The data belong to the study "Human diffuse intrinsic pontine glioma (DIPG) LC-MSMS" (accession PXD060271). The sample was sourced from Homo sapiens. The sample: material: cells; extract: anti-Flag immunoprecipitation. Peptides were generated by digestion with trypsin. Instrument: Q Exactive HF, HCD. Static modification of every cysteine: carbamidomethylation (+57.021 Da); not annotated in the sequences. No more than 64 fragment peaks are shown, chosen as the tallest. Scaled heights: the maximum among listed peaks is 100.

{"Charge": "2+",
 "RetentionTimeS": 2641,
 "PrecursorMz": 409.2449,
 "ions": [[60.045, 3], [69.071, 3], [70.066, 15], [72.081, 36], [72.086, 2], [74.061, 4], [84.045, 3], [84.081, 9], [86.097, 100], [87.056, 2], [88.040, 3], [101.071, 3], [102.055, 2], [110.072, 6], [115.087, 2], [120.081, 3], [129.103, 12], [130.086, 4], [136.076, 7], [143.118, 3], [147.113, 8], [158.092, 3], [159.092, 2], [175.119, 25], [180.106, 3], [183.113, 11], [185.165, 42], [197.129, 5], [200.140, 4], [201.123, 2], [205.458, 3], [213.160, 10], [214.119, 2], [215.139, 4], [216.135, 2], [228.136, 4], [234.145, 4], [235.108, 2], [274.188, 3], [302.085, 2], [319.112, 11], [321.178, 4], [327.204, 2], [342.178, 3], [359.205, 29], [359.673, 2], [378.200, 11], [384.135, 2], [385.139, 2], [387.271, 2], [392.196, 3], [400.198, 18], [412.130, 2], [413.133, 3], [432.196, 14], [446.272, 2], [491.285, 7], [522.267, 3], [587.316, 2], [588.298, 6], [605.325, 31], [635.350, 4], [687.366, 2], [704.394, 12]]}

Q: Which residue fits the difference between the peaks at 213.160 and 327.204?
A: The spacing comes out at 114.044. That corresponds to asparagine (N), residue mass 114.043.

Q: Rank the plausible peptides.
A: IVNLGSSK
Probability correct: 0.99
Runners-up: none

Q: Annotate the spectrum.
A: 86.10 -> imm L/I, 185.17 -> a2, 72.08 -> imm V, 605.33 -> y6, 129.10 -> y1-H2O, 704.39 -> y7, 378.20 -> y4, 213.16 -> b2, 84.08 -> imm K-NH3, 147.11 -> y1, 491.29 -> y5, 588.30 -> y6-NH3, 228.14 -> internal NL, 321.18 -> y3, 200.14 -> internal NL-CO, 234.15 -> y2, 130.09 -> y1-NH3, 60.05 -> imm S, 327.20 -> b3, 87.06 -> imm N, 216.14 -> y2-H2O, 214.12 -> internal VN, 587.32 -> y6-H2O, 687.37 -> y7-NH3

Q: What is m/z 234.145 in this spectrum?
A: Ion: y2. m/z: 234.145. Corresponds to the last 2 residues (SK), charge 1+.

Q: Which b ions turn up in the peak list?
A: b2 and b3.

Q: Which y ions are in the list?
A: y1, y2, y3, y4, y5, y6 and y7.